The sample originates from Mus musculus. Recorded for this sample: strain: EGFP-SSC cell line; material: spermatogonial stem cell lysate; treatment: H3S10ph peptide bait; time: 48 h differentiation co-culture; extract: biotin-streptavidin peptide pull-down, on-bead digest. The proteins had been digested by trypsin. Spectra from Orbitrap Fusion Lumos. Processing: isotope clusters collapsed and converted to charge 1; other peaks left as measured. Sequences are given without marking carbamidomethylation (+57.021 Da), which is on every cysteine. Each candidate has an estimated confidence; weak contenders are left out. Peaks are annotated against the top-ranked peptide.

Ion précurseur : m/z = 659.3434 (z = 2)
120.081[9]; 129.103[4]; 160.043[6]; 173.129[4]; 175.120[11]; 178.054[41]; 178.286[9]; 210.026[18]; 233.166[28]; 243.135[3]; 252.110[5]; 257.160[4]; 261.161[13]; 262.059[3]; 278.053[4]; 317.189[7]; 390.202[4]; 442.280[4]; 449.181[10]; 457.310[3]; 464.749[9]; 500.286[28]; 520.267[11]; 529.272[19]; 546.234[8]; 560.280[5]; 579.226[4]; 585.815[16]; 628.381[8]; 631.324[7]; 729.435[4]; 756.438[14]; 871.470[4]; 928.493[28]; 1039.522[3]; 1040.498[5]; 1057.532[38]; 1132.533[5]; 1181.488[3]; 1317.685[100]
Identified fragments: [(175.120, "y1"), (500.286, "y4"), (628.381, "y5"), (756.438, "y6"), (871.470, "y7"), (928.493, "y8"), (464.749, "y8²⁺"), (1057.532, "y9"), (529.272, "y9²⁺"), (585.815, "y10²⁺"), (261.161, "b2"), (390.202, "b3"), (1039.522, "y9-H2O"), (1040.498, "y9-NH3"), (520.267, "y9-H2O²⁺"), (233.166, "a2"), (1317.685, "p"), (243.135, "internal LE"), (257.160, "internal QK"), (120.081, "imm F")]
Candidate: FLEGDQKPVER
P(correct): 99%
Error: -0.2 ppm
Intensity explained: 70%
Cleavages seen: 8 of 10
Protein's organism: Mus musculus
Precursor neutral mass: 1316.672 Da